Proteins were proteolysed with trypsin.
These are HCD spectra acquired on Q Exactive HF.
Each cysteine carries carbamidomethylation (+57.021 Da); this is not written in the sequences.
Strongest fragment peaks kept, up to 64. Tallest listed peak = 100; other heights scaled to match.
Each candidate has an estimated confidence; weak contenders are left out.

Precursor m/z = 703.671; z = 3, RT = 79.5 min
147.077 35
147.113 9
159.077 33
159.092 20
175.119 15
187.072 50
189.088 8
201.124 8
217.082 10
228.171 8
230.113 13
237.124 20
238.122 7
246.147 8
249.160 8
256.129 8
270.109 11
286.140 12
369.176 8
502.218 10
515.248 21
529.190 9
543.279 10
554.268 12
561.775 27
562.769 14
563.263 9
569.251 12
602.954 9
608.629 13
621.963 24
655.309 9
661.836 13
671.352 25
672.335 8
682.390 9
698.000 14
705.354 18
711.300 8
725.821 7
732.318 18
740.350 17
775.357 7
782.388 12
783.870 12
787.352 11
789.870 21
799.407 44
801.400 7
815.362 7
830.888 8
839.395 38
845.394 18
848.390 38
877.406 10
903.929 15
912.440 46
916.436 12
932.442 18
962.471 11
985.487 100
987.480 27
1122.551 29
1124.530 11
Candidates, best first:
1. DAVKEEDSLHWQRPGDVQ [0.99]
PTMs: none
Elemental formula: C90H137N27O32
Cleavages seen: 12 of 17
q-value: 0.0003
Termini: one end was not made by the enzyme
Assigned peaks: y8 at 985.487 | b2 at 187.072 | y15 2+ at 912.440 | y7 at 799.407 | y14-H2O 2+ at 839.395 | y14 2+ at 848.390 | y1 at 147.077 | a2 at 159.077 | y9 at 1122.551 | y9 2+ at 561.775 | b9 at 987.480 | y6 at 671.352 | y5 at 515.248 | immonium W at 159.092 | b16 2+ at 932.442 | y15-NH3 2+ at 903.929 | precursor-NH3 3+ at 698.000 | b10 2+ at 562.769 | y11 2+ at 661.836 | y15 3+ at 608.629 | y7-NH3 at 782.388 | y13 2+ at 783.870 | b3 at 286.140 | b7 at 787.352 | internal-PGD at 270.109 | b10 at 1124.530 | internal-KEED at 502.218 | b5 at 543.279 | y2 at 246.147 | internal-SL at 201.124 | internal-VK at 228.171 | internal-PGDV at 369.176 | y13-NH3 2+ at 775.357